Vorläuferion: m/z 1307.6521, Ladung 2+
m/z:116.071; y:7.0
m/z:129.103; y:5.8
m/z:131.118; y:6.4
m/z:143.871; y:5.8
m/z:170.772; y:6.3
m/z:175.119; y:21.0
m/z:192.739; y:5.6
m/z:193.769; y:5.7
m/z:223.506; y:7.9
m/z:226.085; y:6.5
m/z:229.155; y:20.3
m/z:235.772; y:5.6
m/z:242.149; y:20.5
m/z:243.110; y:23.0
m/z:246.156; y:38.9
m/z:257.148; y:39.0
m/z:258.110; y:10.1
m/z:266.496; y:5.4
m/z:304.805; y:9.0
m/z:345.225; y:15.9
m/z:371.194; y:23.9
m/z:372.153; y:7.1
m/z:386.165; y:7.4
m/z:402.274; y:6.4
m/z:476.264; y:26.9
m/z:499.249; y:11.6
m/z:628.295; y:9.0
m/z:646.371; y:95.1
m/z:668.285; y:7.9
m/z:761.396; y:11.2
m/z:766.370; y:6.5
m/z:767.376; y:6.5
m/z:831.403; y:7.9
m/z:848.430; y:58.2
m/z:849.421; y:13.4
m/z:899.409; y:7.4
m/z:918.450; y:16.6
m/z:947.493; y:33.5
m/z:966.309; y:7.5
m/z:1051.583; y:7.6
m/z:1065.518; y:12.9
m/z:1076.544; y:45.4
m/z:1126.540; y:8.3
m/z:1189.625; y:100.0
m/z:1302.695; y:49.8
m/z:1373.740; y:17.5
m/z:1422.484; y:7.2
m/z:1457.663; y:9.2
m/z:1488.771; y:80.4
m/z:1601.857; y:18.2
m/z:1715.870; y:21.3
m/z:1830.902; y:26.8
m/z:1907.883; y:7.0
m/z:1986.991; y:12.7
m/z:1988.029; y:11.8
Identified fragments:
1189.625,y11
646.371,y6
1488.771,y14
848.430,y8
1302.695,y12
1076.544,y10
257.148,b2
246.156,y2
947.493,y9
476.264,y4
1830.902,y17
371.194,b3
243.110,int NQ
1715.870,y16
175.119,y1
229.155,a2
1601.857,y15
1373.740,y13
345.225,y3
1986.991,y19
499.249,b4
761.396,y7
258.110,int E(me)N
628.295,b5
1126.540,b10
668.285,b6-NH3
831.403,y8-NH3
386.165,int E(me)NQ
899.409,b8
372.153,int NQE
766.370,b7-H2O
Call: IE(me)NQEGVDNIDAILEVSDGLMVAR
Probability: 90%
Mods: methylation on E2
Monoisotopic mass: 2613.2956 Da
Error: -2.3 ppm
Explained intensity: 81%
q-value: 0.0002
Measured neutral mass: 2613.290 Da
Residues the ladder does not order: I1-E2, G6-V7, G19-L20

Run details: The sample was prepared from Bacillus subtilis subsp. subtilis str. 168. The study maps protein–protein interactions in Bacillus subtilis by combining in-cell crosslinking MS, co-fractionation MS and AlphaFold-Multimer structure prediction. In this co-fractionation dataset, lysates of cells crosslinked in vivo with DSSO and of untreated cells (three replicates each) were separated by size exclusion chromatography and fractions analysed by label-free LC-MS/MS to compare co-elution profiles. The sample: strain: 168. Peptides were produced with trypsin as the protease. Which instrument? Q Exactive.